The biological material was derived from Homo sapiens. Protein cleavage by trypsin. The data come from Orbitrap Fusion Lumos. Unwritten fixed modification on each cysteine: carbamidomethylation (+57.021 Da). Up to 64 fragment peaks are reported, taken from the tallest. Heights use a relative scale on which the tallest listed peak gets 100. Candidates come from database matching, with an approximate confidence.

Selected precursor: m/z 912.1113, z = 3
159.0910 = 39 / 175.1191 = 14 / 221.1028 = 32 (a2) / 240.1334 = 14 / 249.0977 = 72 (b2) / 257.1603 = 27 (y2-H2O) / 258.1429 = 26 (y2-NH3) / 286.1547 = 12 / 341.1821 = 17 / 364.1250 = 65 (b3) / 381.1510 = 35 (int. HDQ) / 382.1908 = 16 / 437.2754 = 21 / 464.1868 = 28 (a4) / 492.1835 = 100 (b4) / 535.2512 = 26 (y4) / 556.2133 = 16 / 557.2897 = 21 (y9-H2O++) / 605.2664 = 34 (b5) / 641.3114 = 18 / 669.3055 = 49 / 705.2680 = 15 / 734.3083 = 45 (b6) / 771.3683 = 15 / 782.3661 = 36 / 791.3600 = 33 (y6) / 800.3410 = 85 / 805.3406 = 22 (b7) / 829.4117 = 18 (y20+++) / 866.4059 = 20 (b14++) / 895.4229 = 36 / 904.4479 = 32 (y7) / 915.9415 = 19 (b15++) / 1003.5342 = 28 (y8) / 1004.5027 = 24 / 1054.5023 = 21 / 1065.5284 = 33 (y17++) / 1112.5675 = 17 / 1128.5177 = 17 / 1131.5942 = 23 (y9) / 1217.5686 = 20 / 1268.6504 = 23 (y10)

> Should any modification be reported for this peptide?
Yes. What should be reported: cyclisation to pyroglutamate on the N-terminus.

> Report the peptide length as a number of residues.
It contains 22 residues.

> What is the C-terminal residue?
The residue is lysine (K).

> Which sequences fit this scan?
(-17.03)-QHDQLEAQKLEYHQVIQQMEQK (prob. 0.99)